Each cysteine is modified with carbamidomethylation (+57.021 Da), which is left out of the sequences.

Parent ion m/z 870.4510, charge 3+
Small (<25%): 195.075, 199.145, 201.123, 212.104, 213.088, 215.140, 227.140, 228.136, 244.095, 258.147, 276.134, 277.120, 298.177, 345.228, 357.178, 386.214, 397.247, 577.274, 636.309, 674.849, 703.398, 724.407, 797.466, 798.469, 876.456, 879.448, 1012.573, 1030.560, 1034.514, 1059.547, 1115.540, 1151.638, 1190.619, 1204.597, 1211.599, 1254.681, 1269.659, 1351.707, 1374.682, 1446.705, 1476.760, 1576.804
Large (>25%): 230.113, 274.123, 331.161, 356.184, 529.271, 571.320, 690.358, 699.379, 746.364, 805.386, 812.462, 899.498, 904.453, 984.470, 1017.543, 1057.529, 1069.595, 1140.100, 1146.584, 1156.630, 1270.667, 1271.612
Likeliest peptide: TQTPLGANHLTTSMSGLSLQPEGLR
Probability: 99%
Mods: none
Explained intensity: 38%
Cleavages seen: 11 of 24
Taxon: Homo sapiens
Identified fragments: 345.228 y3, 571.320 y5, 699.379 y6, 812.462 y7, 899.498 y8, 1012.573 y9, 1069.595 y10, 1156.630 y11, 1576.804 y15, 1140.100 y22(2+), 1190.619 y23(2+), 230.113 b2, 331.161 b3, 1269.659 y12-18, 212.104 b2-18, 213.088 b2-17, 1059.547 b21-18(2+), 258.147 internal SGL, 1270.667 y12-18+i

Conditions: Source species: Homo sapiens. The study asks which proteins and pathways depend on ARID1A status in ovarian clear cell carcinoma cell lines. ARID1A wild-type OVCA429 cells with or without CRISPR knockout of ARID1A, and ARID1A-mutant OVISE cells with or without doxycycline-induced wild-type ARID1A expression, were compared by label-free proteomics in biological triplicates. Sample conditions: strain: OVISE; material: cultured cells; genotype: ARID1A mutant with tet-inducible wild-type ARID1A; treatment: doxycycline (ARID1A induction); dose: 1 µg/ml; time: 96 h; medium: RPMI 1640 with 10% fetal calf serum. For these spectra the fragmentation method was HCD.